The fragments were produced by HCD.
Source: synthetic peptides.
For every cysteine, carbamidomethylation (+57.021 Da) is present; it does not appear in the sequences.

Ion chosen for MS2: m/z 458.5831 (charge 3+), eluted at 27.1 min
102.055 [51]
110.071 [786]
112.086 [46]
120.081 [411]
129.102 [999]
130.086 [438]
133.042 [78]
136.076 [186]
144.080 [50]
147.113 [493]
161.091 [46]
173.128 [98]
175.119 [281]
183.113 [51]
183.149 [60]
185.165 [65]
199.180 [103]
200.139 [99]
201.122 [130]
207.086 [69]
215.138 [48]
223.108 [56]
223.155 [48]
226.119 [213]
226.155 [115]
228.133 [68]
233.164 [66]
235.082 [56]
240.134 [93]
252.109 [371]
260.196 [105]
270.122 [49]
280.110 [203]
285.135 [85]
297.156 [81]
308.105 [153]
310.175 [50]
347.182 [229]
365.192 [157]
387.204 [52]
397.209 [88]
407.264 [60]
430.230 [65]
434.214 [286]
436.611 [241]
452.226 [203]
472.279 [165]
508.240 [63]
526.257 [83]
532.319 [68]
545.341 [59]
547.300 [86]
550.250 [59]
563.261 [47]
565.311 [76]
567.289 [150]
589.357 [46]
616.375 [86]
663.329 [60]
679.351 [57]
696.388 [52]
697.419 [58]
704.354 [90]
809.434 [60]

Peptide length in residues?
11 residues in total.

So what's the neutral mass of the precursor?
A neutral mass of 1372.727 Da follows from (m/z − 1.00728) × 3.

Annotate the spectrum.
147.113,y1
260.196,y2
407.264,y3
567.289,y4
809.434,y6
252.109,b2
365.192,b3
452.226,b4
565.311,b5
679.351,b6
129.102,y1-H2O
130.086,y1-NH3
235.082,b2-NH3
347.182,b3-H2O
434.214,b4-H2O
547.300,b5-H2O
173.128,LS-CO internal
183.113,LS-H2O internal
200.139,NL-CO internal
201.122,LS internal
228.133,NL internal
280.110,CF-CO internal
308.105,CF internal
110.071,imm(H)
120.081,imm(F)
133.042,imm(C(cam))

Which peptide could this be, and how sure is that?
HNLSLNKCFIK
Probability correct: 0.99

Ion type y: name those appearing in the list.
y1, y2, y3, y4 and y6.